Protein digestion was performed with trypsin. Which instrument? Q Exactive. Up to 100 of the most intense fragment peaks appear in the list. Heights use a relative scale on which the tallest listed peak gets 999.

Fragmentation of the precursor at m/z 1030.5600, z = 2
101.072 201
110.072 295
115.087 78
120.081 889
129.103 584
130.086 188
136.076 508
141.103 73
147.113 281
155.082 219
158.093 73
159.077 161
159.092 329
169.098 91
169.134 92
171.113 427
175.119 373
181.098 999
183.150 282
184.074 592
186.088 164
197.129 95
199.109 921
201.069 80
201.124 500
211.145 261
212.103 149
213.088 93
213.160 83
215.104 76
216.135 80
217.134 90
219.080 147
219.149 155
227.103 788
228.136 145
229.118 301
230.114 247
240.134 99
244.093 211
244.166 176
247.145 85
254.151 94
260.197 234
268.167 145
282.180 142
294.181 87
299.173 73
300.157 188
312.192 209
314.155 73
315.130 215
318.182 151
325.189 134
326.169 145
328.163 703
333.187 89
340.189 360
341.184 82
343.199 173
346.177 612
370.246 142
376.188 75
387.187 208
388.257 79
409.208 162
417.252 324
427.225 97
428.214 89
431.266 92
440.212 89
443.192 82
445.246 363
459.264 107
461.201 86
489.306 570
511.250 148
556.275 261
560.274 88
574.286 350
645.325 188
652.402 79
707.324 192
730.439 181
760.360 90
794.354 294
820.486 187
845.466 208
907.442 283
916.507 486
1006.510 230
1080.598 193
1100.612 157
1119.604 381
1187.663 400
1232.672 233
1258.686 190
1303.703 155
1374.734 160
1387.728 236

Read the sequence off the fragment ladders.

Neutral precursor mass: 2059.105 Da, from m/z 1030.5600 at charge 2+.

The y series is read from the C-terminus and starts from water plus a proton (19.018):
y1 147.113: +128.095 = K
y2 260.197: +113.084 = L/I
y3 388.257: +128.060 = Q
y4 489.306: +101.049 = T
y6 730.439: +241.133 = a gap that could be L/I + Q
y7 845.466: +115.027 = D
y8 916.507: +71.041 = A
y10 1100.612: +184.105 = a gap that could be A + L/I
y11 1187.663: +87.051 = S
y12 1258.686: +71.023 = A
y13 1387.728: +129.042 = E
How far from the last y ion to MH+? 672.38 = a stretch that the mass alone does not identify

b series, reading in from the N-terminus, initial value a proton (1.007):
b2 229.118: +228.111 = a gap that could be D + L/I, or E + V, or M + P
b3 326.169: +97.051 = P
b4 427.225: +101.056 = T
b5 574.286: +147.061 = F

Given the precursor mass, the b ion at 574.286 and the y ion at 1387.728 break bonds that are 99.11 apart: V

So far the sequence reads (228.111 Da)PTFVEAS(184.105 Da)AD(241.133 Da)TQLK, with masses in place of the unread parts. Each L may be isoleucine.

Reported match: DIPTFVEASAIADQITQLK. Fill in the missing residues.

The gap of 228.111 is DI, calculated 228.111.
The gap of 184.105 is AI, calculated 184.121.
The gap of 241.133 is QI, calculated 241.143.
Its calculated mass is 2059.084 Da, and the precursor gives 2059.105.

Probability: 0.90
Annotation: 147.113 -> y1, 260.197 -> y2, 388.257 -> y3, 489.306 -> y4, 730.439 -> y6, 845.466 -> y7, 916.507 -> y8, 1100.612 -> y10, 1187.663 -> y11, 1258.686 -> y12, 1387.728 -> y13, 229.118 -> b2, 326.169 -> b3, 427.225 -> b4, 574.286 -> b5, 129.103 -> y1-H2O, 130.086 -> y1-NH3, 370.246 -> y3-H2O, 409.208 -> b4-H2O, 556.275 -> b5-H2O, 201.124 -> a2, 212.103 -> int. ASA-H2O, 230.114 -> int. ASA, 294.181 -> int. IPT-H2O, 300.157 -> int. VEA, 312.192 -> int. IPT, 315.130 -> int. ADQ, 325.189 -> int. QIT-H2O, 328.163 -> int. PTF-H2O, 343.199 -> int. QIT, 346.177 -> int. PTF, 376.188 -> int. FVE, 387.187 -> int. VEAS, 428.214 -> int. IADQ, 445.246 -> int. PTFV, 645.325 -> int. PTFVEA, 101.072 -> Q immonium, 120.081 -> F immonium